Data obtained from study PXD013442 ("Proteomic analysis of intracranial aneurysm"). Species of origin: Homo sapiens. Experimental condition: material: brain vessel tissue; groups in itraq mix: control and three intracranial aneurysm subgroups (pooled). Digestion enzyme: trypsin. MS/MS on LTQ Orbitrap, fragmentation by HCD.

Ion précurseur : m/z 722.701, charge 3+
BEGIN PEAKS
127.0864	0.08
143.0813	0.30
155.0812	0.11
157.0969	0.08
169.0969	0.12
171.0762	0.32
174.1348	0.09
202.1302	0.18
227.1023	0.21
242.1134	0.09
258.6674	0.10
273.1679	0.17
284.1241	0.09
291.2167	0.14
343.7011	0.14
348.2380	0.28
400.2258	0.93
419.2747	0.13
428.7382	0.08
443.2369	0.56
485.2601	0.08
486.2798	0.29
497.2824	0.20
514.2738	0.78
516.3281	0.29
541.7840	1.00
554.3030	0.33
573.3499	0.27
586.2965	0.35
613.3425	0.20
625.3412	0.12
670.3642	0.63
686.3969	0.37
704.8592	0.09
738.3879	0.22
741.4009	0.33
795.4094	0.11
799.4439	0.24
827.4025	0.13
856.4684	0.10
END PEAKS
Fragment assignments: y1 +K(+144.10) = 291.22 | y2 +G = 348.24 | y3 +A = 419.27 | y4 +P = 516.33 | y4^2 = 258.67 | y5 +G = 573.35 | y6 +P(+15.99) = 686.40 | y6^2 = 343.70 | y7 +P(+15.99) = 799.44 | y7^2 = 400.23 | y8 +G = 856.47 | y8^2 = 428.74 | y9^2 +P(+15.99) = 485.26 | y10^2 +P(+15.99) = 541.78 | b5 = 586.30 | b8 +PSG = 827.40 | internal GP-28 = 127.09 | internal GP(+15.99)-28 = 143.08 | internal GP = 155.08 | internal PA = 169.10 | internal GP(+15.99) = 171.08 | internal P(+15.99)P(+15.99) = 227.10 | internal GPS = 242.11 | internal GP(+15.99)P(+15.99) = 284.12
Sequence: (+144.10)-TGP(+15.99)P(+15.99)GPSGISGP(+15.99)P(+15.99)GP(+15.99)P(+15.99)GPAGK(+144.10)
Match confidence: favoured, 75%
Other candidates: something else [outside chance, 25%]